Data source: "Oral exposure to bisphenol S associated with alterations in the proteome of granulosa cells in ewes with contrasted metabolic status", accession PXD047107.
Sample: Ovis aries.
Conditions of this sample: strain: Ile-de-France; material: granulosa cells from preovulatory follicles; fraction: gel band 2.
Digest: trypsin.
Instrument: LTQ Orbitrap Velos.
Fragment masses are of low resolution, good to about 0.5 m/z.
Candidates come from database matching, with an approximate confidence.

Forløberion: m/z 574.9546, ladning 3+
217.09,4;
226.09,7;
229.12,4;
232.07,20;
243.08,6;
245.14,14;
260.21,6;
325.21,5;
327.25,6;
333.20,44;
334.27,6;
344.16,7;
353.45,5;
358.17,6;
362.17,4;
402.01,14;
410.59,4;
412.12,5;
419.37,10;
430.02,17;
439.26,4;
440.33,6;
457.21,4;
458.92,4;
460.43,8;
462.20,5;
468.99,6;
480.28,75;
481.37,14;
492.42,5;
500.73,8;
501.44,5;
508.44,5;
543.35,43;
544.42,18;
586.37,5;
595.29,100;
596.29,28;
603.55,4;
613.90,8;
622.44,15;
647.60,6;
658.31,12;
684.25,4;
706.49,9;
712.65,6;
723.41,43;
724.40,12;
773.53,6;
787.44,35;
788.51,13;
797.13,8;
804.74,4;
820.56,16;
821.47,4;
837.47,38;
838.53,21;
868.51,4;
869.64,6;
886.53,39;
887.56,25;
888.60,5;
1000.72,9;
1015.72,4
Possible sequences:
1) MKGLIDEVNQDFTGR - high, 99%
PTMs: none; Molecular formula: C73H119N21O25S; Explained intensity: 71%; Cleavages seen: 10 of 14; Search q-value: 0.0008; Neutral mass: 1721.842 Da; Residues whose order the peaks leave open: M1-K2, G3-I5, G14-R15
Ion assignments:
232.07 y2+
333.20 y3+
480.28 y4+
595.29 y5+
723.41 y6+
362.17 y6++
837.47 y7+
419.37 y7++
468.99 y8++
260.21 b2+
543.35 b5+
658.31 b6+
787.44 b7+
886.53 b8+
500.73 b9++
622.44 b11++
868.51 b8-H2O+
481.37 y4+ M+1
544.42 b5+ M+1
596.29 y5+ M+1
724.40 y6+ M+1
788.51 b7+ M+1
838.53 y7+ M+1
887.56 b8+ M+1